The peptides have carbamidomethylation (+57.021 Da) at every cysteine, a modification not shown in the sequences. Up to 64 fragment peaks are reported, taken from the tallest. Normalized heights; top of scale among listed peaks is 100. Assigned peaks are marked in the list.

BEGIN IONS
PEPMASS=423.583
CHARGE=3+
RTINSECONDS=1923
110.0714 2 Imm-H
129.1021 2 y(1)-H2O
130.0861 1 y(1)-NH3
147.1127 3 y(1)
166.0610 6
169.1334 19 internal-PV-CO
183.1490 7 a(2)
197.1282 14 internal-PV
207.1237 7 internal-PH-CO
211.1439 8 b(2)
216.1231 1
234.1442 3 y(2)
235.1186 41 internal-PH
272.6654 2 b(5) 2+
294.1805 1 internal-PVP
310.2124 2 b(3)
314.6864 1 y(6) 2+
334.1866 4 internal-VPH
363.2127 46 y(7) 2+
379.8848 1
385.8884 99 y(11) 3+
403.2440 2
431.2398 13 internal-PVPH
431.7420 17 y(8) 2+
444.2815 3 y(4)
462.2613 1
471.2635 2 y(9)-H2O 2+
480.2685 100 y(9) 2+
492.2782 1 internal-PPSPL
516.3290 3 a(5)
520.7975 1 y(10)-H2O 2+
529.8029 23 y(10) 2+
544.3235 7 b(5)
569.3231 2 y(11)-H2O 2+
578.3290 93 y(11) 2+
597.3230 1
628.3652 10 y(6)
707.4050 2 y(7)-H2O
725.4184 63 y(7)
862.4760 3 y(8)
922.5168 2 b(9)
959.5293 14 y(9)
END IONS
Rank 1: LPVPHPPSPLSK
Probability: 0.99
Elemental formula: C60H97N15O15; Share of listed intensity explained: 98%; Bonds covered: 10 of 11; Residues the ladder does not order: P7-S8

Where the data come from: Sample conditions: run type: standard. The fragmentation method was HCD. The sample consists of synthetic peptides.